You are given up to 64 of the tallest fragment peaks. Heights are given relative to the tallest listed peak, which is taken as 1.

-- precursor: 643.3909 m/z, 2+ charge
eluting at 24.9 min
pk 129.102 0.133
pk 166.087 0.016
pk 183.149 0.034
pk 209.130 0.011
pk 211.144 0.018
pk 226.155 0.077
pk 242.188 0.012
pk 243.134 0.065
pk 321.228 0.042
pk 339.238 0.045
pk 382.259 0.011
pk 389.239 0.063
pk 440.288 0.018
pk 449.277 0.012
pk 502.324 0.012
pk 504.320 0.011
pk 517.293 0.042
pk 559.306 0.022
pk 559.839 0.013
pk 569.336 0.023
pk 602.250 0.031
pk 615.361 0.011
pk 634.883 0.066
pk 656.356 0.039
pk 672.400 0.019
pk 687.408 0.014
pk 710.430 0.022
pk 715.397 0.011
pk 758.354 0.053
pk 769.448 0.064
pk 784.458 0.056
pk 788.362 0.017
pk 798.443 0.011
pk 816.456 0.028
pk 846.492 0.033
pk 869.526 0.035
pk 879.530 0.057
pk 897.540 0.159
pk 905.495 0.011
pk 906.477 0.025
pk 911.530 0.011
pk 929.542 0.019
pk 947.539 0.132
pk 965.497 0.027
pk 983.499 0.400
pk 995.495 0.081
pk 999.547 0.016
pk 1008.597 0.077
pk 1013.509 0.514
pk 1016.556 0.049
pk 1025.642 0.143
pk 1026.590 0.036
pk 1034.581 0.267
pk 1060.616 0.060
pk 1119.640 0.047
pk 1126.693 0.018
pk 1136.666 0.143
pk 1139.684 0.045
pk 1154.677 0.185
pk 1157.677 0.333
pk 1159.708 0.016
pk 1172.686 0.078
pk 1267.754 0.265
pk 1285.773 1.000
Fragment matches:
y3 +KEL: 389.239
y4 +I: 502.324
y7 +SEK: 846.492
y8 +T: 947.539
y9 +I: 1060.616
y10 +P: 1157.677
b2 +KP: 226.155
b3 +I: 339.238
b4 +T: 440.288
b6 +SE: 656.356
b7 +K: 784.458
b8 +I: 897.540
b8++: 449.277
b9 +K: 1025.642
b10 +E: 1154.677
y2-H2O: 243.134
b2-NH3: 209.130
b3-H2O: 321.228
b8-H2O: 879.530
b9-NH3: 1008.597
b9-H2O++: 504.320
b10-H2O: 1136.666
b10-NH3++: 569.336
prec-NH3++: 634.883
prec: 1285.773
Sequence: KPITSEKIKEL
Match confidence: 99%
Alternative assignments: none
Intensity explained: 53%; Backbone bonds with an ion: 9 of 10; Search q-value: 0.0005; From protein: ATP-dependent 6-phosphofructokinase, platelet type (PFKP, Q01813); Protein positions: 281-291; Organism: Homo sapiens; Residues whose order the peaks leave open: S5-E6

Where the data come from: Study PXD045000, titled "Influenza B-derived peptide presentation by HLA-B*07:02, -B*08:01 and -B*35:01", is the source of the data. Species of origin: Homo sapiens. Cryomilled cell lysis, HLA-I immunoaffinity purification with W6/32, acid elution, RP-HPLC fractionation pooled into 9 pools, iRT peptides spiked; DDA LC-MS/MS on Q Exactive Plus. Conditions of this sample: strain: C1R.B*07:02; material: B-lymphoblastoid cells; genotype: transfected with HLA-B*07:02; treatment: uninfected; extract: HLA class I peptides immunopurified with W6/32 antibody; fraction: pool 3. Digestion: none; peptides measured without protease treatment.